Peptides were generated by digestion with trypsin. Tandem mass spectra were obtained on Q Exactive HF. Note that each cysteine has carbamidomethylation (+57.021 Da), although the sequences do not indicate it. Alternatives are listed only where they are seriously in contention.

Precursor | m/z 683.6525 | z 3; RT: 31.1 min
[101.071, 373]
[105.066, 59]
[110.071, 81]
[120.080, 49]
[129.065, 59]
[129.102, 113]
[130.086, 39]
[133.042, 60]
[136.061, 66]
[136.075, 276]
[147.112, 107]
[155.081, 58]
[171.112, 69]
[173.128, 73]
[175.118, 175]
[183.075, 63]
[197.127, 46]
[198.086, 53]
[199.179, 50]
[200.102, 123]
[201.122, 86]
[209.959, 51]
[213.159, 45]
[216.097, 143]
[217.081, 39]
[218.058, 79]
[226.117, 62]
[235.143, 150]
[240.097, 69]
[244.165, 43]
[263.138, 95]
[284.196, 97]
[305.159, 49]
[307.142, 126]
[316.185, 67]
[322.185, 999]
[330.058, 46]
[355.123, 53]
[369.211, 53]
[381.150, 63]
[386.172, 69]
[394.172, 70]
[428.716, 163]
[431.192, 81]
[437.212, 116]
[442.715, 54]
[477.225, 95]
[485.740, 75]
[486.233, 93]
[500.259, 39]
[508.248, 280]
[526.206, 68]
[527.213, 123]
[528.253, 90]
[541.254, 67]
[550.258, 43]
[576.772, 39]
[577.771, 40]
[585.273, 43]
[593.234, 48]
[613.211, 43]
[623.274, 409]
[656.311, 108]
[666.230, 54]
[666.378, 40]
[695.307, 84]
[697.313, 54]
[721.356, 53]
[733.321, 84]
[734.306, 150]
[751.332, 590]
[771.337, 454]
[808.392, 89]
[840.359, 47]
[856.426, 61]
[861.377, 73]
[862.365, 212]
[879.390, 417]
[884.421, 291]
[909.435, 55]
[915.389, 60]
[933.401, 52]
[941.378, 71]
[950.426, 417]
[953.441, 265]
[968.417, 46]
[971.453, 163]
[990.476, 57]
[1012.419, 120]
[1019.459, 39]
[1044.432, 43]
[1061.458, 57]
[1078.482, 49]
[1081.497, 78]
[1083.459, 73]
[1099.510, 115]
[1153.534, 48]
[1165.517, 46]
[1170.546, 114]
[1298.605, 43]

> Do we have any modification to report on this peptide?
Modifications to report: none.

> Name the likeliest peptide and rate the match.
YVQHGADLSQAQQDADFR (very high, 99%)

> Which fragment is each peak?
175.118 (y1); 322.185 (y2); 437.212 (y3); 508.248 (y4); 623.274 (y5); 751.332 (y6); 879.390 (y7); 950.426 (y8); 1078.482 (y9); 1165.517 (y10); 697.313 (y12++); 263.138 (b2); 528.253 (b4); 585.273 (b5); 656.311 (b6); 771.337 (b7); 386.172 (b7++); 884.421 (b8); 442.715 (b8++); 971.453 (b9); 486.233 (b9++); 1099.510 (b10); 550.258 (b10++); 1170.546 (b11); 1298.605 (b12); 305.159 (y2-NH3); 733.321 (y6-H2O); 734.306 (y6-NH3); 861.377 (y7-H2O); 862.365 (y7-NH3); 431.192 (y7-H2O++); 933.401 (y8-NH3); 1061.458 (y9-NH3); 953.441 (b9-H2O); 477.225 (b9-H2O++); 1081.497 (b10-H2O); 541.254 (b10-H2O++); 576.772 (b11-H2O++); 235.143 (a2); 500.259 (a4); 856.426 (a8); 129.065 (int(GA)); 173.128 (int(LS-CO)); 198.086 (int(SQ-H2O)); 200.102 (int(QA)); 201.122 (int(LS)); 216.097 (int(SQ)); 381.150 (int(HGAD)); 101.071 (Imm-Q); 110.071 (Imm-H); 120.080 (Imm-F); 136.075 (Imm-Y)

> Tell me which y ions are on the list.
y1, y2, y3, y4, y5, y6, y7, y8, y9, y10 and y12.